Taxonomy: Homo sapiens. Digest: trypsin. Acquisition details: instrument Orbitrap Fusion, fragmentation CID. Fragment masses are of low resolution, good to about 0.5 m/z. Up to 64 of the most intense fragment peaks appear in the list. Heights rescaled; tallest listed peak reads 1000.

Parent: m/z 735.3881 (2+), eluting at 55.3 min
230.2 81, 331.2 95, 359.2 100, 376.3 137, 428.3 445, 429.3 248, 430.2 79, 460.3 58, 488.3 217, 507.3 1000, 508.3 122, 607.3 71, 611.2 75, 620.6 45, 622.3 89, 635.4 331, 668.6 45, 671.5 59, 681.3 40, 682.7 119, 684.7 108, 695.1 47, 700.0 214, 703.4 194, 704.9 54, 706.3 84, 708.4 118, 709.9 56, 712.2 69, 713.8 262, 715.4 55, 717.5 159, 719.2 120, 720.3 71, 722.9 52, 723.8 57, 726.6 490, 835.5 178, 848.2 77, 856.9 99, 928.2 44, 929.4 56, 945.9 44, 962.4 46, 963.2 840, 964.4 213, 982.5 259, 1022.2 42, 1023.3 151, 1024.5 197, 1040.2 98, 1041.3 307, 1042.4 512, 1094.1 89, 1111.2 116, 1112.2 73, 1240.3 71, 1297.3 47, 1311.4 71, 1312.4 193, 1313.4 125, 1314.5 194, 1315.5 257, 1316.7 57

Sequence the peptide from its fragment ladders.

The precursor m/z of 735.3881 at charge 2+ translates to a neutral mass of 1468.762 Da.

Reading from the C-terminal end, the y series starts at water plus a proton (19.018):
y1 376.3: +357.3 = K(+229.16)
y2 507.3: +131.0 = M
y3 622.3: +115.0 = D
y5 835.5: +213.2 = a gap that fits G + R, or N + V (order open)
y6 982.5: +147.0 = F
Going from the last y ion to the whole peptide (MH+): 487.3 = perhaps E + E, after taking off the terminal +229.16

Reading the b ions from the N-terminus, with a proton (1.007) as the start:
b1 359.2: +358.2 = E with the terminal +229.16
b2 488.3: +129.1 = E
b3 635.4: +147.1 = F

Result: (+229.16)-EEF[213.2 Da]DMK(+229.16), incomplete where a mass is shown.

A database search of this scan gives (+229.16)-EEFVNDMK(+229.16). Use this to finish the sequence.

VN accounts for the 213.2 gap (calc. 213.111).
The whole peptide comes to 1468.764 Da, against 1468.762 measured.

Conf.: very strong
Explained peaks: a1 at 331.2, b1 at 359.2, y1 at 376.3, a2 at 460.3, b2 at 488.3, y2 at 507.3, y2 M+1 at 508.3, a3 at 607.3, y3 at 622.3, b3 at 635.4, precursor-H2O^2 at 726.6, y5 at 835.5, y6 at 982.5